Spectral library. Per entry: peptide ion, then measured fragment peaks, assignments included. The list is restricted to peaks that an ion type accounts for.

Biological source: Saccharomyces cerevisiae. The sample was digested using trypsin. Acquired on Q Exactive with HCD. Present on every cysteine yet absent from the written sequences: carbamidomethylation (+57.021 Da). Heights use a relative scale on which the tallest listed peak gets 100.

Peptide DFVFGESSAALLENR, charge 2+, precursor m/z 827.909
120.080(19) = F immonium
175.118(8) = y1
205.096(6) = internal FG
219.148(10) = internal FV-CO
235.106(64) = a2
247.143(7) = internal FV
263.101(100) = b2
272.134(5) = y2-NH3
289.160(18) = y2
334.137(7) = internal FGE
334.173(1) = a3
344.160(2) = b3-H2O
362.169(37) = b3
418.202(16) = y3
421.169(3) = internal FGES
509.238(1) = b4
531.286(26) = y4
566.257(4) = b5
644.369(18) = y5
695.297(2) = b6
715.406(26) = y6
786.442(16) = y7
873.475(23) = y8
960.506(50) = y9
1089.548(15) = y10
1128.559(4) = y11-H2O
1146.570(65) = y11
1275.620(2) = y12-H2O
1293.638(60) = y12
1392.711(4) = y13
Confidence: 0.99

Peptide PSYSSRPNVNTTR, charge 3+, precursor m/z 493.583
136.075(38) = Y immonium
157.097(21) = a2
158.092(4) = y1-NH3
167.081(4) = b2-H2O
175.119(16) = y1
185.092(13) = b2
223.107(12) = internal SY-CO
251.102(4) = internal SY
259.139(2) = y2-NH3
276.165(3) = y2
401.214(2) = y7²⁺
491.256(3) = y4
522.780(6) = y9²⁺
566.295(18) = y10²⁺
639.319(2) = y11-NH3²⁺
647.827(46) = y11²⁺
682.338(11) = y12-H2O²⁺
691.343(100) = y12²⁺
801.419(19) = y7
1027.527(2) = y9-NH3
1114.556(4) = y10-NH3
Confidence: 0.99